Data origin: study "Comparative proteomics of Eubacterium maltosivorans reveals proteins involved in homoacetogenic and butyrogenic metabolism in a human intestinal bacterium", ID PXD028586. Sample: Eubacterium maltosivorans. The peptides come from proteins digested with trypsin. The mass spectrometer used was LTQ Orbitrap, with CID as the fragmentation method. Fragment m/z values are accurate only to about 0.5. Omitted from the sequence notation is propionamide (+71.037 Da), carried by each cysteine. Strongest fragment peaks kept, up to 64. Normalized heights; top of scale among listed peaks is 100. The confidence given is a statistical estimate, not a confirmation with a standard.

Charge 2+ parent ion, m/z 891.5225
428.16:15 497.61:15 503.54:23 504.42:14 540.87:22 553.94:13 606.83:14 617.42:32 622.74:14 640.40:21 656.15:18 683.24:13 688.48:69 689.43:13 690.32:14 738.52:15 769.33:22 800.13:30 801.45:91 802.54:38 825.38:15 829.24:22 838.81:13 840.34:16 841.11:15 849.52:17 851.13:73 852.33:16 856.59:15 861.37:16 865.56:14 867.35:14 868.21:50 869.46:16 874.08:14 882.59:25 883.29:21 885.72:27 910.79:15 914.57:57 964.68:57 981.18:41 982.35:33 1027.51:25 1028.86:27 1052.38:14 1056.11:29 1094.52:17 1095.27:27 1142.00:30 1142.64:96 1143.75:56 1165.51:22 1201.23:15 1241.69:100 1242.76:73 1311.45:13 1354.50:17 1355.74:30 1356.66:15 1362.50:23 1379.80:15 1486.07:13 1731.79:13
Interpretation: ANIEIVDLIIANVKEK
Posterior probability: 0.99
Formula: C80H140N20O25 | Share of listed intensity explained: 47% | Protein: dTDP-glucose 4,6-dehydratase (rfbB, A0A4P9C7T4) | Protein positions: 263-278 | Protein's organism: Eubacterium maltosivorans
Peak annotations: y5 at 617.42 | y6 at 688.48 | y7 at 801.45 | y8 at 914.57 | y9 at 1027.51 | y10 at 1142.64 | y11 at 1241.69 | b4 at 428.16 | b6 at 640.40 | b8 at 868.21 | b10 at 1094.52 | b11 at 1165.51 | b7-NH3 at 738.52 | p-H2O^2 at 882.59 | p-NH3^2 at 883.29 | y6 isotope at 689.43 | y7 isotope at 802.54 | y10 isotope at 1143.75 | y11 isotope at 1242.76